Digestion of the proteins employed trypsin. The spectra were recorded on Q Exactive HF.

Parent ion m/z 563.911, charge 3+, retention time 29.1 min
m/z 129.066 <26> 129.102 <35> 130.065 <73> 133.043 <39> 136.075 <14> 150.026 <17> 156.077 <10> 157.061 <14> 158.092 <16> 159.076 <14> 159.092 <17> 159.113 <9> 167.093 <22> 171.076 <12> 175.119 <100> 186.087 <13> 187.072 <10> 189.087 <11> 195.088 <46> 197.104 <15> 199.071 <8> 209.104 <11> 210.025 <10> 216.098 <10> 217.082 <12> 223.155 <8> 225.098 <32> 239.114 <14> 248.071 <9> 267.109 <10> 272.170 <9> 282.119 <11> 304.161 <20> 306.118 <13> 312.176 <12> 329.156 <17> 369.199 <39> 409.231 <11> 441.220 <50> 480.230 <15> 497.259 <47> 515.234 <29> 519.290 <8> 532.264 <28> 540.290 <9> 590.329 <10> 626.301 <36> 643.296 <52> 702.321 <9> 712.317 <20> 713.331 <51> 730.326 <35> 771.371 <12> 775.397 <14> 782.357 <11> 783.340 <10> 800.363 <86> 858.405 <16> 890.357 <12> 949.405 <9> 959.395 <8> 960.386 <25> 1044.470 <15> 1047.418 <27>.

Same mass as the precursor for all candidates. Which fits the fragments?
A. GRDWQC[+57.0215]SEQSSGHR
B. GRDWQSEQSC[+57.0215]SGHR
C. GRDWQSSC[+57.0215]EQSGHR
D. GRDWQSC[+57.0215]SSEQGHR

Option: D; peptide: GRDWQSC[+57.0215]SSEQGHR. How many b and y ions does each candidate match? 9 for A, 9 for B, 10 for C and 14 for D.

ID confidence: firm
What each peak is: imm C(cam) 133.043, b(3)-H2O^2 156.077, y(1)-NH3 158.092, imm W 159.092, int. GH-CO 167.093, y(1) 175.119, int. QG 186.087, int. SE-CO 189.087, int. GH 195.088, b(2)-NH3 197.104, int. SE-H2O 199.071, int. QS 216.098, int. SE 217.082, int. SC[+57.0215] 248.071, y(2) 312.176, b(3) 329.156, y(3) 369.199, y(4)-NH3 480.230, y(4) 497.259, b(4) 515.234, y(5) 626.301, b(5) 643.296, b(6)-H2O 712.317, y(6) 713.331, b(6) 730.326, y(7)-H2O 782.357, y(7)-NH3 783.340, y(7) 800.363, b(7) 890.357, y(8) 960.386, y(9) 1047.418